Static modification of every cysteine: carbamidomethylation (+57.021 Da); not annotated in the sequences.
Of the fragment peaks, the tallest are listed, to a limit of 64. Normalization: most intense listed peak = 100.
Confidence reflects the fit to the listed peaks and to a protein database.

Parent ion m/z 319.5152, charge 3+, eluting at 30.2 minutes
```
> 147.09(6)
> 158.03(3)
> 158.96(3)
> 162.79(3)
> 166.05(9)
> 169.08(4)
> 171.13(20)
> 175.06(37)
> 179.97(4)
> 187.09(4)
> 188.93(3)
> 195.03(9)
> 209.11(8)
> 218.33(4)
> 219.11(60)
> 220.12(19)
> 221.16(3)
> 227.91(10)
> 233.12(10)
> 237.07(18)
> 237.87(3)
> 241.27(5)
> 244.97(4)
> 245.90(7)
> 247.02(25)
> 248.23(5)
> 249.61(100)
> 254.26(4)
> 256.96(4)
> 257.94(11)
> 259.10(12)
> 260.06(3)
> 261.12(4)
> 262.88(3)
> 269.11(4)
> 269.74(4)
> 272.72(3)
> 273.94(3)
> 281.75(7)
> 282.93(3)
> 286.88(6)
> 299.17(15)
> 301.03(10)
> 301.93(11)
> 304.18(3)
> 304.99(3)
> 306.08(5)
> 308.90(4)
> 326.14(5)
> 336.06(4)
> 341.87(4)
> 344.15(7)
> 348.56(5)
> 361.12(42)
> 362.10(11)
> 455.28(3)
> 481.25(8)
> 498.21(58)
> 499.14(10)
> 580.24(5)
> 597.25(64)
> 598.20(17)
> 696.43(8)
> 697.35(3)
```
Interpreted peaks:
175.06  y1 +R
304.18  y2 +E
361.12  y3 +G
498.21  y4 +H
249.61  y4 2+
597.25  y5 +V
261.12  b2 +IF
158.03  y1-NH3
344.15  y3-NH3
233.12  a2
299.17  y5 2+ or b5 2+
362.10  y3 iso1
499.14  y4 iso1
598.20  y5 iso1
Call: IFVVHGER
Est. probability: 0.99
Not ruled out: none close
Precursor error: -0.2 ppm; Explained intensity: 50%; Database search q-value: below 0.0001; Protein match: EDD domain protein, DegV family (HMPREF0389_01363, D6GTC5); Organism: Filifactor alocis; Measured neutral mass: 955.524 Da; Residues whose order the peaks leave open: I1-F2

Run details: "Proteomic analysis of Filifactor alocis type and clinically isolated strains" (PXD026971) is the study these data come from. Sample source (organism): Filifactor alocis. Recorded for this sample: material: cells; medium: fastidious anaerobe agar; time: 3 days; extract: tryptic digest (PreOmics iST). The proteins were cleaved with trypsin. MS2 spectra: HCD, acquired on Orbitrap Fusion. MS2 resolution: low (0.5 m/z tolerance).